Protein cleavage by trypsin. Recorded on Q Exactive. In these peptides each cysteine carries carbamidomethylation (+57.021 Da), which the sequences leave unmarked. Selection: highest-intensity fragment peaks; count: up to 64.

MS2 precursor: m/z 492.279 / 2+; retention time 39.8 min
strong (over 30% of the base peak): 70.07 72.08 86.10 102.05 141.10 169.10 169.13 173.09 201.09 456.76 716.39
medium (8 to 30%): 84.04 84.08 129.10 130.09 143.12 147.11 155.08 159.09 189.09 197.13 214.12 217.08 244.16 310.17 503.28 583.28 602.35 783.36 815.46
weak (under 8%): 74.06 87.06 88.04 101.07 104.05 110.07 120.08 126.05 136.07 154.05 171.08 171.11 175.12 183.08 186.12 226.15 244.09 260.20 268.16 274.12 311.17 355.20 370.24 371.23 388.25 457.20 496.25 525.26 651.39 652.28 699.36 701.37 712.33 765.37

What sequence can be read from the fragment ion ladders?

The neutral mass is 982.543 Da for the 2+ precursor at m/z 492.279.

In the y series, reading runs from the C-terminus and begins at water plus a proton (19.018):
y1 147.11: +128.09 = K
y2 260.20: +113.09 = L/I
y3 388.25: +128.05 = Q
y4 503.28: +115.03 = D
y5 602.35: +99.07 = V
y6 716.39: +114.04 = N
y7 815.46: +99.07 = V
Last y ion to whole peptide (MH+): 168.09 = a gap consistent with A + P

Stepping through the b ions from the N-terminus, beginning from a proton (1.007):
b2 169.10: +168.09 = a gap consistent with A + P
b3 268.16: +99.06 = V

Putting the steps together: [168.09 Da]VNVDQLK. This is not a full sequence. L stands for leucine or isoleucine, which have the same mass.

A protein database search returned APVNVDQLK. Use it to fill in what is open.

168.09 Da is AP, whose residues add up to 168.090.
Whole peptide: calculated 982.545 Da, measured 982.543.

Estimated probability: 99%
Assigned peaks:
- 147.11: y1
- 260.20: y2
- 388.25: y3
- 503.28: y4
- 602.35: y5
- 716.39: y6
- 815.46: y7
- 456.76: y8^2+
- 169.10: b2
- 268.16: b3
- 129.10: y1-18
- 130.09: y1-17
- 370.24: y3-18
- 371.23: y3-17
- 699.36: y6-17
- 141.10: a2
- 169.13: internal-PV-28
- 186.12: internal-VN-28
- 197.13: internal-PV
- 214.12: internal-VN
- 244.09: internal-DQ
- 311.17: internal-PVN
- 457.20: internal-NVDQ
- 525.26: internal-PVNVD
- 70.07: immonium P
- 72.08: immonium V
- 84.04: immonium Q-17
- 84.08: immonium K-17
- 86.10: immonium L/I
- 87.06: immonium N
- 88.04: immonium D
- 101.07: immonium Q